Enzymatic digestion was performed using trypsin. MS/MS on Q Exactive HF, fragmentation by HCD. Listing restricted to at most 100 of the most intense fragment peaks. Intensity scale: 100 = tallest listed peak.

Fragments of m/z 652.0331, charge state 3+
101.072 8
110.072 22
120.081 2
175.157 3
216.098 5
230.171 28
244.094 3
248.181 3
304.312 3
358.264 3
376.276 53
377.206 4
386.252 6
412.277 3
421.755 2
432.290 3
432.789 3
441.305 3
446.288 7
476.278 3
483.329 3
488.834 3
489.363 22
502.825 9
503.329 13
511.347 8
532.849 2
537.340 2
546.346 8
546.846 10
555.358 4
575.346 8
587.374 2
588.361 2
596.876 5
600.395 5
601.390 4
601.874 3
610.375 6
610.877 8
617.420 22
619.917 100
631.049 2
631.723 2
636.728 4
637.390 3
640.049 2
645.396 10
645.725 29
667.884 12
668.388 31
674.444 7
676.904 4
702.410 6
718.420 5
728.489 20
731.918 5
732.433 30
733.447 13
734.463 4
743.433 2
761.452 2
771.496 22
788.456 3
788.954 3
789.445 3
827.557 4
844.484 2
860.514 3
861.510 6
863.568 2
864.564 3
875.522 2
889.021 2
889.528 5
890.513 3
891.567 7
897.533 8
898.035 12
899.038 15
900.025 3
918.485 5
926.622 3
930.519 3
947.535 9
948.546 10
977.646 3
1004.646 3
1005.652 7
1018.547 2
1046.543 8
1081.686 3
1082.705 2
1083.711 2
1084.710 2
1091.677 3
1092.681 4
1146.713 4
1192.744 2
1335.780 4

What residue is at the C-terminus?
Lysine, K.

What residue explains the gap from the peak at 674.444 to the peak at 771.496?
The residue matching the gap of 97.052 is proline (P), residue mass 97.053.

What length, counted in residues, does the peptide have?
The peptide is 13 residues long.

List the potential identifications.
[TMT6plex]-MLLDSEQHPGQLK[TMT6plex]
Probability: 0.99

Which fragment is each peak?
ion	m/z
imm. Q	101.072
imm. H	110.072
intact tag	230.171
y1-H2O	358.264
y1	376.276
y5(2+)	386.252
y2	489.363
y3-NH3	600.395
y3	617.420
y4	674.444
b4	702.410
a5	761.452
y5	771.496
b5	789.445
b6	918.485
a7	1018.547
b7	1046.543

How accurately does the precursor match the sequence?
The calculated value is m/z 652.0326, and the resulting error is +0.8 ppm.

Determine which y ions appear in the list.
y1, y2, y3, y4 and y5.